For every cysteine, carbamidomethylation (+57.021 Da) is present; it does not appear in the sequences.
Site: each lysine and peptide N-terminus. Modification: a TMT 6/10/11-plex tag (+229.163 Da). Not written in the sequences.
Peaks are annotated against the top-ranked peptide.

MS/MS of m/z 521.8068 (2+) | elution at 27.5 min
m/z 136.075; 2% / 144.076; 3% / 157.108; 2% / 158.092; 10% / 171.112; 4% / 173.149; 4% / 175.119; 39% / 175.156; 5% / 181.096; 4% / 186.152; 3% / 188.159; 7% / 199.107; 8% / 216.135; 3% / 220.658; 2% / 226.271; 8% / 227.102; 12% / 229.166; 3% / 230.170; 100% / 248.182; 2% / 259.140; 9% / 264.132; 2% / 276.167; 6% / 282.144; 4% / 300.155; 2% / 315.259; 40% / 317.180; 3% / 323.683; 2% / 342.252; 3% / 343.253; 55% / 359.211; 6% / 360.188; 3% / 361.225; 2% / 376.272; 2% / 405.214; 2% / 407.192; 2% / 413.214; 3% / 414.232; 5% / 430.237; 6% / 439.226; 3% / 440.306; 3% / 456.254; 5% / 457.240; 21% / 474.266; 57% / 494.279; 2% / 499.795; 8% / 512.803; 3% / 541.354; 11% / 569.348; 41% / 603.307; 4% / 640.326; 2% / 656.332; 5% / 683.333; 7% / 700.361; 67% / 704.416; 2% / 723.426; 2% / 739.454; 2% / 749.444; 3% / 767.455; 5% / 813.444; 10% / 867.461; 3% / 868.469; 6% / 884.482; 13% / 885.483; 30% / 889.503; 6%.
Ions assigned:
175.119,y1
276.167,y2
474.266,y4
603.307,y5
700.361,y6
343.253,b1
440.306,b2
569.348,b3
767.455,b5
157.108,y1-H2O
158.092,y1-NH3
259.140,y2-NH3
360.188,y3-NH3
456.254,y4-H2O
457.240,y4-NH3
683.333,y6-NH3
749.444,b5-H2O
315.259,a1
541.354,a3
739.454,a5
512.803,precursor-H2O++
171.112,internal PT-CO
181.096,internal PT-H2O
199.107,internal PT
227.102,internal PE
282.144,internal PTT-H2O
300.155,internal PTT
230.170,cleaved tag
Top candidate: LPEPTTR
Match confidence: 95%
Mass error: -3.0 ppm
Share of listed intensity explained: 76%
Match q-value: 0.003
Taxon: Homo sapiens

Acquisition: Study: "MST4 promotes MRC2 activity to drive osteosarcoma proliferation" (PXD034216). The origin of the sample is Homo sapiens. Conditions of this sample: strain: SaOS-2; material: osteosarcoma cells; tmt mix: MST4 overexpression and empty vector control, three replicates each. Enzymatic digestion was performed using trypsin. The spectra come from Orbitrap Fusion, and fragmentation was by HCD.